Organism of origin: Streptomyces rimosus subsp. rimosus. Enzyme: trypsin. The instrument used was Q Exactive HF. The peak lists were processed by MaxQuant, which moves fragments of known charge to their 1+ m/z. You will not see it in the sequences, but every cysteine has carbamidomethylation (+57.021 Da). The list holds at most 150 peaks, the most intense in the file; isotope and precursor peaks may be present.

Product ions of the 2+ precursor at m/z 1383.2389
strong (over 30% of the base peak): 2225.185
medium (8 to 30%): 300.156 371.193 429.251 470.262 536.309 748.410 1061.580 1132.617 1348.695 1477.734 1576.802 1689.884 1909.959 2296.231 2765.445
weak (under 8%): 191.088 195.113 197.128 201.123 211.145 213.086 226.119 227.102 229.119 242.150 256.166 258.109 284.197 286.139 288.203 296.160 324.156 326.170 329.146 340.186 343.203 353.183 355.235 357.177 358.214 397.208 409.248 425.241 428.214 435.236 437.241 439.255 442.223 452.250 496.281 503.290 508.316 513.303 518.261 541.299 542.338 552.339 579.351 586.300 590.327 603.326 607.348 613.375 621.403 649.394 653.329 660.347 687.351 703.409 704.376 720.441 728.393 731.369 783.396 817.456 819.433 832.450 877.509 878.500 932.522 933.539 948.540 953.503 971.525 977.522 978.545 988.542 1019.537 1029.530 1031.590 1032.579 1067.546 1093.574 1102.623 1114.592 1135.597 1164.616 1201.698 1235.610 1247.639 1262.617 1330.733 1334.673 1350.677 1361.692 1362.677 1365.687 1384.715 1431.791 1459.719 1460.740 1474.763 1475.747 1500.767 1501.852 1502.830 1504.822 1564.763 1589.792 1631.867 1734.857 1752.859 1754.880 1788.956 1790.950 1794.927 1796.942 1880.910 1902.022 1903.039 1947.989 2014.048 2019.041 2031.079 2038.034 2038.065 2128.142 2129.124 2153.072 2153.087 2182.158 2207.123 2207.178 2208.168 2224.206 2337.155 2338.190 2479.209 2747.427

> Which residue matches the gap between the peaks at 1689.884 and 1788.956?
Difference 99.072, in line with valine (V) (residue mass 99.068).

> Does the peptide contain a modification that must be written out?
Nope.

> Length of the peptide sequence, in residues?
It has 26 residues.

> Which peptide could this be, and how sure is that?
DALAVAPPELVLVETDAPFLTPAPYR (0.99)

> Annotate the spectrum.
int PP: 195.113
int VE-CO: 201.123
int PE: 227.102
int VE: 229.119
int AVA: 242.150
int ALA: 256.166
int LAV: 284.197
b3+: 300.156
int PPE: 324.156
int PEL: 340.186
b4-H2O+: 353.183
int ALAV: 355.235
int PFL: 358.214
b4+: 371.193
int APFL: 429.251
y3+: 435.236
int PPEL: 437.241
int PELV: 439.255
b5-H2O+: 452.250
b5+: 470.262
a6+: 513.303
int PPELV: 536.309
b6+: 541.299
int PELVL: 552.339
y5-NH3+: 586.300
y5+: 603.326
int PPELVL: 649.394
y6-NH3+: 687.351
y6+: 704.376
y7+: 817.456
y9+: 1061.580
y10+: 1132.617
y11+: 1247.639
y12+: 1348.695
y13-H2O+: 1459.719
y13+: 1477.734
y14+: 1576.802
y15+: 1689.884
y16+: 1788.956
y18-NH3+: 2014.048
y18+: 2031.079
y19+: 2128.142
y20-H2O+: 2207.178
y20-H2O+ M+1: 2208.168
y20+: 2225.185
y21+: 2296.231

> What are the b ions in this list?
b3, b4, b5 and b6.

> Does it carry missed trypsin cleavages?
None present.